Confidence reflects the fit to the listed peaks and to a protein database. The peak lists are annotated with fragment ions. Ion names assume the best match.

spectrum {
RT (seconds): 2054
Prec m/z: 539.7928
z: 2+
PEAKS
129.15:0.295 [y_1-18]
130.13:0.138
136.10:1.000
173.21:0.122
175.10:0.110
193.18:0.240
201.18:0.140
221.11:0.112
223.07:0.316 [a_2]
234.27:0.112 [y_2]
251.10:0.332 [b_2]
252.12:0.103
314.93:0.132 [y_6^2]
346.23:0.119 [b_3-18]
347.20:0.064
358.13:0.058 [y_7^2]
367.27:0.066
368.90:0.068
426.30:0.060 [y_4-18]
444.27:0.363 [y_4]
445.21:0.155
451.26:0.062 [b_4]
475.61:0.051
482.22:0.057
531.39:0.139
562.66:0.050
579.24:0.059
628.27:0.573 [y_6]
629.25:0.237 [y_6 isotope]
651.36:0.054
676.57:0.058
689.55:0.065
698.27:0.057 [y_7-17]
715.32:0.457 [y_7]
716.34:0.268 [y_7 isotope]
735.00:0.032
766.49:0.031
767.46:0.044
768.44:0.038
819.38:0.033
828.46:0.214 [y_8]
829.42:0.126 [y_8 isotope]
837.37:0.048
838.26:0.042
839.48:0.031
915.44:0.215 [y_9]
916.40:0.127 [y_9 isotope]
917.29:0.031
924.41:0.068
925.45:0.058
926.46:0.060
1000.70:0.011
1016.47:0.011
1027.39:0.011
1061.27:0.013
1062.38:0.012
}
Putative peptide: YSISPSPLSK
Assignment confidence: 99%
Molecular formula: C49H79N11O16
Calculated monoisotopic mass: 1077.5706 Da
Precursor error: +0.4 ppm
Matched intensity: 55%
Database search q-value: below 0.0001

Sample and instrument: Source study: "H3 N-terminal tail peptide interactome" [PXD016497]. Organism: Xenopus laevis. The sample: material: egg extract; extract: biotinylated H3.3 N-terminal tail peptide pull-down, streptavidin beads. Digest: trypsin. The mass spectrometer used was Orbitrap Fusion, with HCD as the fragmentation method. The fragment scans are low resolution (about ±0.5 m/z).